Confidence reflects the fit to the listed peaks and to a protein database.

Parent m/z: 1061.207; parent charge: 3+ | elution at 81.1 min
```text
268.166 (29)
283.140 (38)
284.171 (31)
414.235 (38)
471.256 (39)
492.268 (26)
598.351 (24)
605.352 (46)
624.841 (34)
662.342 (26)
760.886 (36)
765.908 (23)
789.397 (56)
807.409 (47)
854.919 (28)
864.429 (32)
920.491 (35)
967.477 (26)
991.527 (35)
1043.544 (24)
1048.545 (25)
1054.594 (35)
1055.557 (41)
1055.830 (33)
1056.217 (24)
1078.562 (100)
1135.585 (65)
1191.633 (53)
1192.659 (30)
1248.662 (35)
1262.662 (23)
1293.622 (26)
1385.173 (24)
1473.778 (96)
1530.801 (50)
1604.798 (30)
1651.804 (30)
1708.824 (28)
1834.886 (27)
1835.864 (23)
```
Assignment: KVADALTNAVAH(cam)VDDMPNALSALSDLHAHK
Confidence in the match: fair, 65%
Close rivals: something unlisted - speculative, 35%
Measured neutral mass: 3180.599 Da
Peak assignments:
m/z 283.140: internal-PNA
m/z 284.171: y2
m/z 414.235: b4
m/z 492.268: y4
m/z 598.351: b6
m/z 605.352: y5
m/z 624.841: b12++
m/z 789.397: b15++
m/z 807.409: y7
m/z 854.919: b16++
m/z 920.491: y8
m/z 967.477: y18++
m/z 991.527: y9
m/z 1054.594: b11
m/z 1078.562: y10
m/z 1191.633: y11
m/z 1248.662: b12
m/z 1262.662: y12
m/z 1473.778: y14
m/z 1604.798: y15
m/z 1708.824: b16
m/z 1834.886: y17

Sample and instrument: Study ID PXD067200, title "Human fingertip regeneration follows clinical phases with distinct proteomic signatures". The sample analysed here came from Homo sapiens. Sample conditions: material: wound fluid; clinical group: fingertip amputation wound; treatment: silicone finger cap. Proteins were digested with trypsin. Run on Q Exactive HF.